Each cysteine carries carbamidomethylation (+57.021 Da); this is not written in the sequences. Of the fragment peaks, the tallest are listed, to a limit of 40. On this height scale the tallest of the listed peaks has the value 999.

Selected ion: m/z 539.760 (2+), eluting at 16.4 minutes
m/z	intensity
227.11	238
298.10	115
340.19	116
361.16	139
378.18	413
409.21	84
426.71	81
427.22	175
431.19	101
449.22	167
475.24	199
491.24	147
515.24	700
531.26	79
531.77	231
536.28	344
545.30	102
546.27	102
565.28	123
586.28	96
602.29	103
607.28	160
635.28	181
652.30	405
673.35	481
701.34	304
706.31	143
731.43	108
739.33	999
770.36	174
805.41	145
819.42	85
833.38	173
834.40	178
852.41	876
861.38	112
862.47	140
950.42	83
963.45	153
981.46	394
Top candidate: PEISHHCAK
Estimated probability: 0.99
PTMs: only the fixed ones
Calculated monoisotopic mass: 1077.5026 Da
Share of listed intensity explained: 70%
Cleavages seen: 7 of 8
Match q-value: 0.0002
Peptide ends: one end was not made by the enzyme
What each peak is:
m/z 227.11: b2
m/z 298.10: HC internal
m/z 340.19: b3
m/z 361.16: y3-NH3
m/z 378.18: y3
m/z 409.21: b4-H2O
m/z 426.71: y7++
m/z 427.22: b4
m/z 431.19: b7++
m/z 475.24: ISHH internal
m/z 491.24: y8++
m/z 515.24: y4
m/z 546.27: b5-H2O
m/z 635.28: y5-NH3
m/z 652.30: y5
m/z 701.34: b6
m/z 739.33: y6
m/z 833.38: a7
m/z 834.40: y7-H2O
m/z 852.41: y7
m/z 861.38: b7
m/z 963.45: y8-H2O
m/z 981.46: y8

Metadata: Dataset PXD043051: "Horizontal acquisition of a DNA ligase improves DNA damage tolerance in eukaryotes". Organism of origin: Adineta vaga. Sample conditions: material: whole animal soluble protein extract. Peptides were generated by digestion with trypsin. The experiment used timsTOF Pro as its mass spectrometer.